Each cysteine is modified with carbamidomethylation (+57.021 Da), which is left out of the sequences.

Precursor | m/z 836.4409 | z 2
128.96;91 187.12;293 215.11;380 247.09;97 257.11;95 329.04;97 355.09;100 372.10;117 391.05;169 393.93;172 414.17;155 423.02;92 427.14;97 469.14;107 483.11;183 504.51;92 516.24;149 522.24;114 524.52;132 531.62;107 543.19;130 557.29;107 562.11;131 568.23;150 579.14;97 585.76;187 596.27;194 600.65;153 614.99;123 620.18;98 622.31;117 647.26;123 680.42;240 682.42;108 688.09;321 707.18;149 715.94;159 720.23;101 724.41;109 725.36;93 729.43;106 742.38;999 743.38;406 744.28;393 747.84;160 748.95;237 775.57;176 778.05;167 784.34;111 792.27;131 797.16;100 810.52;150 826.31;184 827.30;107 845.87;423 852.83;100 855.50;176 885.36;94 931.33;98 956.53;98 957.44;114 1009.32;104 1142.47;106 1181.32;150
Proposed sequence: TLVGCGQTLPEQQIK
Probability: 0.99
Alternatives: n/a
PTMs: only the fixed ones
Elemental formula: C71H122N20O24S
Theoretical neutral mass: 1670.8662 Da
Mass error: +0.7 ppm
Share of listed intensity explained: 26%
Backbone bonds with an ion: 5 of 14
From protein: AMP-dependent synthetase and ligase (Tery_1972, Q113V1)
Identified fragments:
- 187.12: a2
- 215.11: b2
- 516.24: y4
- 724.41: y6-H2O
- 729.43: y13^2+
- 742.38: y6
- 743.38: y6 13C
- 855.50: y7
- 956.53: y8

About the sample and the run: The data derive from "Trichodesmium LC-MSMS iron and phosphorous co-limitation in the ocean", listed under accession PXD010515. The sample was obtained from Trichodesmium erythraeum IMS101. The sample: strain: IMS101. The digesting enzyme was trypsin. Source instrument: Orbitrap Fusion. Fragments were measured at unit resolution, so match them within 0.5 m/z.